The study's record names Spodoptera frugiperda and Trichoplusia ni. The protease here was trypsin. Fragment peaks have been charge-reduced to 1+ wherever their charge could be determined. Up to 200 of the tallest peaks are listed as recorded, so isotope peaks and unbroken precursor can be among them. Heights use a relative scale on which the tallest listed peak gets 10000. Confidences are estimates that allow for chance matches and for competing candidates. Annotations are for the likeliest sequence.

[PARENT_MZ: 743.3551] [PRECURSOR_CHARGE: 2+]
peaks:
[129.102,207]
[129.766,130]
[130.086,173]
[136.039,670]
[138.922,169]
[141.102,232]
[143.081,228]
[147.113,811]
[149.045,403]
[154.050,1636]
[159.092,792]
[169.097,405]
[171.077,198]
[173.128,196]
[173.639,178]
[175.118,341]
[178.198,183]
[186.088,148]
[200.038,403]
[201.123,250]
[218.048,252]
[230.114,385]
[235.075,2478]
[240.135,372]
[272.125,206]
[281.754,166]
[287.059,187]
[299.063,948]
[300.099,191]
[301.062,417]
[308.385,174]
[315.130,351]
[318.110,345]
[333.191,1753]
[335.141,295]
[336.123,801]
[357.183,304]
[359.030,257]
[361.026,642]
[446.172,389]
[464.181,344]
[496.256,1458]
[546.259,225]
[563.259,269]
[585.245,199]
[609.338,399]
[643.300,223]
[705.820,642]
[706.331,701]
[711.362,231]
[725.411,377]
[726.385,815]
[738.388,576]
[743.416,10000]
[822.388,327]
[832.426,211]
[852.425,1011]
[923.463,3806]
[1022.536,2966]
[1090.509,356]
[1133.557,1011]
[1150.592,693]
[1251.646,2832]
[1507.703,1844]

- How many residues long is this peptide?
  Peptide length = 12 residues.

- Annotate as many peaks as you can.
  m/z 129.102: y1-H2O+
m/z 130.086: y1-NH3+
m/z 147.113: y1+
m/z 159.092: immonium W
m/z 171.077: b2-CH4SO+
m/z 186.088: internal AN
m/z 230.114: internal TQ
m/z 235.075: b2+
m/z 272.125: b3-CH4SO+
m/z 315.130: internal ANE
m/z 318.110: b3-H2O+
m/z 333.191: y2+
m/z 336.123: b3+
m/z 446.172: b4-H2O+
m/z 464.181: b4+
m/z 496.256: y3+
m/z 563.259: b5+
m/z 609.338: y4+
m/z 711.362: parent-CH4SO++
m/z 738.388: y5+
m/z 852.425: y6+
m/z 923.463: y7+
m/z 1022.536: y8+
m/z 1133.557: y9-NH3+
m/z 1150.592: y9+
m/z 1251.646: y10+

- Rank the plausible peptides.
  1) SM[Oxidation]TQVANELYWK, 99%

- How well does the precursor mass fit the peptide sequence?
  The m/z should be 743.3558 in theory, so the error is -0.9 ppm.

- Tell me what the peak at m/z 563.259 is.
  The ion b5+ gives the peak at m/z 563.259; it corresponds to the first 5 residues (SMTQV), charge 1+.